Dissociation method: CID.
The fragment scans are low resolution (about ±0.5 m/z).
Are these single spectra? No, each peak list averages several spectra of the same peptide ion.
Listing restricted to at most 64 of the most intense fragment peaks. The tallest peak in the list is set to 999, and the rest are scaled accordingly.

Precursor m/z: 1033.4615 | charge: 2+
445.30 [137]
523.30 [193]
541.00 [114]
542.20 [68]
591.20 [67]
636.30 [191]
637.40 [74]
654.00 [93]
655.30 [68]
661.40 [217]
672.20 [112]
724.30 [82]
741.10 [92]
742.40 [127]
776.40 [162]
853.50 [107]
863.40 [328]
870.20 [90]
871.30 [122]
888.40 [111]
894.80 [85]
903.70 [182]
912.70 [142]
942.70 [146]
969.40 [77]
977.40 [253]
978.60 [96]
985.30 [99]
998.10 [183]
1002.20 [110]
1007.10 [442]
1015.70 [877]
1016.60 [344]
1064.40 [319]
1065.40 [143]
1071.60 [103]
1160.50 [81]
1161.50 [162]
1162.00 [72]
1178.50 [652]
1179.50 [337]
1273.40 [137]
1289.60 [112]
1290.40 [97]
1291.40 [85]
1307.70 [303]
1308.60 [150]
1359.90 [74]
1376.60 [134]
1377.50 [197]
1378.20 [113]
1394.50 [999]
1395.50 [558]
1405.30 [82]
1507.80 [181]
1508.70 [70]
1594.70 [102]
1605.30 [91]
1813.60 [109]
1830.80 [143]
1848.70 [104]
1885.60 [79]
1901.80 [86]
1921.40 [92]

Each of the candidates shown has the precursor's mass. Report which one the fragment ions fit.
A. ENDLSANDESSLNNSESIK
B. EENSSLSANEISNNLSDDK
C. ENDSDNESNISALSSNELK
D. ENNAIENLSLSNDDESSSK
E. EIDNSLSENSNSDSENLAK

E fits best. The matched b and y ions number 5 for A, 1 for B, 1 for C, 5 for D and 20 for E.

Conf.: 99%
Fragment matches: 445.30 -> y4, 655.30 -> b6-NH3, 661.40 -> y6, 672.20 -> b6, 742.40 -> b7-NH3, 776.40 -> y7, 863.40 -> y8, 870.20 -> b8-H2O, 871.30 -> b8-NH3, 888.40 -> b8, 912.70 -> y17 2+, 969.40 -> y18 2+, 977.40 -> y9, 978.60 -> y9 M+1, 985.30 -> b9-NH3, 1002.20 -> b9, 1064.40 -> y10, 1065.40 -> y10 M+1, 1160.50 -> y11-H2O, 1161.50 -> y11-NH3, 1178.50 -> y11, 1179.50 -> y11 M+1, 1273.40 -> b12-NH3, 1289.60 -> y12-H2O, 1307.70 -> y12, 1308.60 -> y12 M+1, 1376.60 -> y13-H2O, 1377.50 -> y13-NH3 or a13, 1394.50 -> y13, 1395.50 -> y13 M+1, 1507.80 -> y14, 1508.70 -> y14 M+1, 1594.70 -> y15, 1830.80 -> b17-H2O, 1848.70 -> b17, 1901.80 -> b18-H2O